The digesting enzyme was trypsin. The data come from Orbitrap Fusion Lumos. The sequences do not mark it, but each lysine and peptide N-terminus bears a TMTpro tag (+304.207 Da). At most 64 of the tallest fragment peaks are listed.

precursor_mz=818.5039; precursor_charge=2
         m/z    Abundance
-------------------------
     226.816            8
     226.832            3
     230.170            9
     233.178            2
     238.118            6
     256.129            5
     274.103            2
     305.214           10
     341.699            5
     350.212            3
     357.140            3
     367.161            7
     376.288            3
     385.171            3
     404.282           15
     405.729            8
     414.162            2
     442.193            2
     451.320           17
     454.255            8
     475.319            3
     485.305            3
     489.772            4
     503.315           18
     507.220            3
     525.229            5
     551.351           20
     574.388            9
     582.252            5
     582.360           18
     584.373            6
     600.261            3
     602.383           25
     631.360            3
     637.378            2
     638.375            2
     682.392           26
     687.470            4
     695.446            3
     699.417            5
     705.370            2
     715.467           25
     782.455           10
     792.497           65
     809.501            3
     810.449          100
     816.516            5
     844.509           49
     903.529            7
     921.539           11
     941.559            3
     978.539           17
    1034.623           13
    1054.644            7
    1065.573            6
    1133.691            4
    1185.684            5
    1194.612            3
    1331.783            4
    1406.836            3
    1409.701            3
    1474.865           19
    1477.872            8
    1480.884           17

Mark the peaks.
y1: 451.320
y2: 582.360
y3: 695.446
y4: 792.497
y5: 921.539
y6: 1034.623
y7: 1133.691
b2: 503.315
b3: 602.383
b4: 715.467
b5: 844.509
b6: 941.559
b7: 1054.644
b8: 1185.684
y5-H2O: 903.529
b2-H2O: 485.305
b3-H2O: 584.373
a2: 475.319
a3: 574.388
a4: 687.470
a5: 816.516
p-H2O++: 809.501
whole tag: 305.214

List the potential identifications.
{"PTVLEPIMK": 0.99}

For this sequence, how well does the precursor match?
The error is +0.4 ppm, given a calculated m/z of 818.5036.

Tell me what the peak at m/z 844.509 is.
The signal at m/z 844.509 is annotated b5: the first 5 residues (PTVLE), charge 1+.